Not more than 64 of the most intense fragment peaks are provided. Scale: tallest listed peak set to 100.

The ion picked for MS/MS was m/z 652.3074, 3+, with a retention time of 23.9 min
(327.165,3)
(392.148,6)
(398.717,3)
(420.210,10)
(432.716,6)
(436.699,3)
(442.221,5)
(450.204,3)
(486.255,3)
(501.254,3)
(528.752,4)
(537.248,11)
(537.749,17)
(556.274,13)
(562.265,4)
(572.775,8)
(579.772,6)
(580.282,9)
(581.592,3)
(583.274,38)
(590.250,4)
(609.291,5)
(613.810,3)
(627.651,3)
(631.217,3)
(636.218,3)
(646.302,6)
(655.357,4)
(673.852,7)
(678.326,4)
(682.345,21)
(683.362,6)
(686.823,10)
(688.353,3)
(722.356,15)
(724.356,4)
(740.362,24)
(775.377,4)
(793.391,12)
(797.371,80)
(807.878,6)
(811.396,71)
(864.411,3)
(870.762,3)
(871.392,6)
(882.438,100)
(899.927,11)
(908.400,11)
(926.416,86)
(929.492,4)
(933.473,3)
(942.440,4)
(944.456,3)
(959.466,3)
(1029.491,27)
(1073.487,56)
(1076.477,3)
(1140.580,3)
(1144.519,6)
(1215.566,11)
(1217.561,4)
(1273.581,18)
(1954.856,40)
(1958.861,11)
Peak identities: 327.165 b7++ | 392.148 FED internal | 420.210 y4 | 432.716 b10-H2O++ | 537.248 y9++ | 556.274 b6 | 579.772 b12++ | 583.274 y5 | 646.302 p-H2O+++ | 682.345 y6 | 686.823 b14++ | 722.356 b8-H2O | 740.362 b8 | 793.391 b9-H2O | 797.371 y7 | 811.396 b9 | 864.411 b10-H2O | 882.438 b10 | 908.400 y8-H2O | 926.416 y8 | 942.440 y18++ | 1029.491 b11 | 1073.487 y9 | 1144.519 y10 | 1215.566 y11 | 1273.581 b13
Plausible peptides:
1. ASGKPDPSAAFEDVYTDGK - 0.99
PTMs: none | Monoisotopic mass: 1953.8956 Da | Explained intensity: 75% | Cleavages seen: 11 of 18 | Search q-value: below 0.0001 | Measured neutral mass: 1953.900 Da

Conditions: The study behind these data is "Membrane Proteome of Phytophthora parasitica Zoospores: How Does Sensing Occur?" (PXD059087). The material is from Phytophthora nicotianae. Conditions of this sample: material: zoospore flagella membrane fraction; time: zoospore stage; medium: V8 liquid medium, then 2% water agar for 7 days, zoospores released in water; extract: membrane-enriched (Mem-PER), SDS-PAGE gel band in-gel tryptic digest. The protein sample was treated with trypsin for digestion. Data were collected on timsTOF Pro.